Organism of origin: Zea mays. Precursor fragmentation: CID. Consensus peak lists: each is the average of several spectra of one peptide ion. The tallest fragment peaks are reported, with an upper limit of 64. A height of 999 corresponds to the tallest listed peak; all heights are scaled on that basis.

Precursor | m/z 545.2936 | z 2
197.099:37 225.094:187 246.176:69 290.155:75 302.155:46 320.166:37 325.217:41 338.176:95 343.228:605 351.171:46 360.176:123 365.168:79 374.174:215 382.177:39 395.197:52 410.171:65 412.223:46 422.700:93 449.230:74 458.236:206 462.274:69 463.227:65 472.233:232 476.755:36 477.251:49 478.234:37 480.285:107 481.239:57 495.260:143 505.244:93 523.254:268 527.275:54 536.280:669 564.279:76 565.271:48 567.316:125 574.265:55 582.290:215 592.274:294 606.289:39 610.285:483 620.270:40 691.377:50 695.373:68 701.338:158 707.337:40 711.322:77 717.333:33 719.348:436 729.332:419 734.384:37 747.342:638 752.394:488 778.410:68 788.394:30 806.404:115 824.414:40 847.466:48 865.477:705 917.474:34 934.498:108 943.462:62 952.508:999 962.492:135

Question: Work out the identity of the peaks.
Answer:
y2 +VK 246.176
y3 +P 343.228
y4 +H 480.285
y5 +S 567.316
y6 +Q 695.373
y7 +G 752.394
y8 +L 865.477
y9 +S 952.508
y9++ 476.755
b2 +HS 225.094
b3 +L 338.176
b4 +G 395.197
b5 +Q 523.254
b6 +S 610.285
b7 +H 747.342
b7++ 374.174
b8++ +P 422.700
b9 +V 943.462
b9++ 472.233
y3-H2O 325.217
y4-H2O 462.274
y7-H2O 734.384
y8-H2O 847.466
y9-H2O 934.498
b3-H2O 320.166
b5-H2O 505.244
b6-H2O 592.274
b7-H2O 729.332
b7-H2O++ 365.168
b9-H2O++ 463.227
a2 197.099
a5 495.260
a6 582.290
a7 719.348
prec-H2O++ 536.280
int(GQSH) 410.171

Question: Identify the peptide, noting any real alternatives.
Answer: HSLGQSHPVK
Confidence: near certain, 99%

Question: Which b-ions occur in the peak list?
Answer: b2, b3, b4, b5, b6, b7, b8 and b9.

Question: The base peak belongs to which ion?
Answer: The peak at m/z 952.508 is assigned to y9, which represents the last 9 residues (SLGQSHPVK), charge 1+.

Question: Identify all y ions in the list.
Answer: y2, y3, y4, y5, y6, y7, y8 and y9.

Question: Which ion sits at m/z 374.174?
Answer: m/z 374.174 = b7++; the first 7 residues (HSLGQSH), charge 2+.